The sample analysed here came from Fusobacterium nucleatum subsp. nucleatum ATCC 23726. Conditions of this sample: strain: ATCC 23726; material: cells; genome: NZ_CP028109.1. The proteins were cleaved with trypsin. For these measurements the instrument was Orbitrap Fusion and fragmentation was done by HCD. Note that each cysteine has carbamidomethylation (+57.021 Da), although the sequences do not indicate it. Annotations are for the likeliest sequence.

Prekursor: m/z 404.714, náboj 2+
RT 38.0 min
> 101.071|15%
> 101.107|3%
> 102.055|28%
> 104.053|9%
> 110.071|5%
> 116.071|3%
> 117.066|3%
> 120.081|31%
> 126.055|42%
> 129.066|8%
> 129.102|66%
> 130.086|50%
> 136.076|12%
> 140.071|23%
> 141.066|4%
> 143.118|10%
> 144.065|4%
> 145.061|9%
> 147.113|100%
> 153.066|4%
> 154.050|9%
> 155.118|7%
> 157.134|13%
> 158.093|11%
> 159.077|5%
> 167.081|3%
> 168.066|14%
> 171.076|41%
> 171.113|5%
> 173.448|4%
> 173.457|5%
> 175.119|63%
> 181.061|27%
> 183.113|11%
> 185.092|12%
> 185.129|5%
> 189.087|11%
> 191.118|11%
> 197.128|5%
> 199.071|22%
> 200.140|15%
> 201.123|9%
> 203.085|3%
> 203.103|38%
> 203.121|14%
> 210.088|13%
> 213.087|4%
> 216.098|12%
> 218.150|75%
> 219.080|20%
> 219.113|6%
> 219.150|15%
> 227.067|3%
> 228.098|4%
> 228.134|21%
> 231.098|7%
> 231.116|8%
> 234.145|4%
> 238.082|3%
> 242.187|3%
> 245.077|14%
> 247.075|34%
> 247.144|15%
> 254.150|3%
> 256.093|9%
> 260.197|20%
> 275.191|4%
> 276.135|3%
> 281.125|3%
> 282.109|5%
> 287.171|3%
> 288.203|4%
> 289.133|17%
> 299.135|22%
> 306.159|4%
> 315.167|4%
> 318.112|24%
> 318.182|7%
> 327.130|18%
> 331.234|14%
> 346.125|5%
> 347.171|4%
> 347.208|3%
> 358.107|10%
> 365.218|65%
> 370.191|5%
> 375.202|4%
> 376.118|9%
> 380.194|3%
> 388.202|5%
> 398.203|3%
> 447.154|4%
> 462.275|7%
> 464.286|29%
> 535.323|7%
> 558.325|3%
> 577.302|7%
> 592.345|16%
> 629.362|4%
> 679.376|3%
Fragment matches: 147.113 (y1), 218.150 (y2), 129.102 (y1-18), 365.218 (y3), 130.086 (y1-17), 120.081 (imm F), 464.286 (y4), 102.055 (a1), 199.071 (b2-18), 228.134 (internal-GAV), 327.130 (b4-18), 592.345 (y6), 200.140 (y2-18), 216.098 (internal-SGA), 189.087 (a2), 201.123 (y2-17), 256.093 (b3-18), 318.182 (internal-AVF), 535.323 (y5), 315.167 (internal-SGAV), 375.202 (internal-GAVF), 101.107 (imm K), 347.208 (y3-18), 679.376 (y7)
Best hit: ESGAVFAK
Probability: 0.99
Calculated monoisotopic mass: 807.4127 Da | Bonds covered: 7 of 7 | Protein match: Organic solvent tolerance-like N-terminal domain-containing protein (HMPREF0397_0632, D5RBP7) | Species: Fusobacterium nucleatum
Looks chimeric with: TEDMALK [z=2] - 231.098 (b2), 260.197 (y2), 331.234 (y3), 346.125 (b3), 462.275 (y4), 577.302 (y5)